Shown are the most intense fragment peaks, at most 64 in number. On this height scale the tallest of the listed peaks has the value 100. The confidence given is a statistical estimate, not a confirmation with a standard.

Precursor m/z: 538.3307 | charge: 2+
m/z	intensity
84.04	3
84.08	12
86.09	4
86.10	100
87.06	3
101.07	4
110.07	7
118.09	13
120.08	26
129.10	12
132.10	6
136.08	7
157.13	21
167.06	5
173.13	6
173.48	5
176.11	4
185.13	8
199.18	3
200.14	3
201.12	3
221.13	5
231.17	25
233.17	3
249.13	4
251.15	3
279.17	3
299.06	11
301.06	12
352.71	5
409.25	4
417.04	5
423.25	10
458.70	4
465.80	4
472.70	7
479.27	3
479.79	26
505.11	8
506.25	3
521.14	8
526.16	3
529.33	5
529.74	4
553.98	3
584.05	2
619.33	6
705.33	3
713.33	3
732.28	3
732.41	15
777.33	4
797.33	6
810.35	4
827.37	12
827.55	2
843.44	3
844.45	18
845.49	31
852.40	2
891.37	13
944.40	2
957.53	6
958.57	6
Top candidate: FTQKNILLV (prob. 0.75); or LSRFDLILV (prob. 0.20)
Peak annotations under the best match:
84.04: imm Q-17
84.08: imm K-17
86.10: imm L/I
87.06: imm N
101.07: imm Q
118.09: y1
120.08: imm F
221.13: a2
231.17: y2
249.13: b2
423.25: b7^2
479.79: b8^2
529.33: prec-18^2
619.33: b5
732.41: b6
827.55: y7
845.49: b7
958.57: b8

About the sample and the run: The sample is from Homo sapiens. Conditions of this sample: run type: fraction series; strain: SK-N-MC expressing HLA-A*02:01; material: cells; health: Ewing sarcoma; treatment: interferon gamma; dose: 100 IU/mL; time: 24 h; extract: HLA class I peptides (bb7.2 immunoprecipitation); fraction: 5. These are peptides measured without any protease digest. Precursors were fragmented using HCD; instrument: Orbitrap Fusion.